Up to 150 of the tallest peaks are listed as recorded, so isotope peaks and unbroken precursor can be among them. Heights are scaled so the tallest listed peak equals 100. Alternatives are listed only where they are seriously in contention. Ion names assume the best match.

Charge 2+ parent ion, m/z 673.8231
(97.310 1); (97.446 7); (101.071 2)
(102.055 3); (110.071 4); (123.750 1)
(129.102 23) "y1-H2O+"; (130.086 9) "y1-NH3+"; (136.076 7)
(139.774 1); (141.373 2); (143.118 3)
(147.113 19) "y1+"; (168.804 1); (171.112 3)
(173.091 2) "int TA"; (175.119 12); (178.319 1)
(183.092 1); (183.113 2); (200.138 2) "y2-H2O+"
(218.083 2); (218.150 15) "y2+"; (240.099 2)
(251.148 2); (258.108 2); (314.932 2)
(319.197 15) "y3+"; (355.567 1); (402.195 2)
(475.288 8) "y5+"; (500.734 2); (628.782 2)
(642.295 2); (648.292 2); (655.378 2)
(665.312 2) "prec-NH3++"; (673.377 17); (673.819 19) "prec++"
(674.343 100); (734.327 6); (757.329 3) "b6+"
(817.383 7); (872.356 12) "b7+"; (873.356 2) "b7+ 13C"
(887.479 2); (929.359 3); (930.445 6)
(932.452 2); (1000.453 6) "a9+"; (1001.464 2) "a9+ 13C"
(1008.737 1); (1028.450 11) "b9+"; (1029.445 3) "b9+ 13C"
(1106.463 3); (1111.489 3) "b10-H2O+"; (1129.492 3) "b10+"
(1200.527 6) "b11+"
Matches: {"LPC(cam)RDDDGVTAK": "99%"}
Modifications: carbamidomethylation on C3
Chemical formula: C54H91N17O21S
Matched intensity: 43%
Cleavages seen: 5 of 11
Organism: Mus musculus
Stretches of unproven order: L1-D6, G8-V9

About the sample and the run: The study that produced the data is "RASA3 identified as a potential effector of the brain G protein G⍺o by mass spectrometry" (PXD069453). Sampled organism(s): Mus musculus. Conditions of this sample: material: whole brain lysate immunoprecipitate; treatment: control IgG IP; extract: gel plug in-gel tryptic digest. Enzymatic digestion was performed using trypsin. Acquisition: HCD on Q Exactive Plus.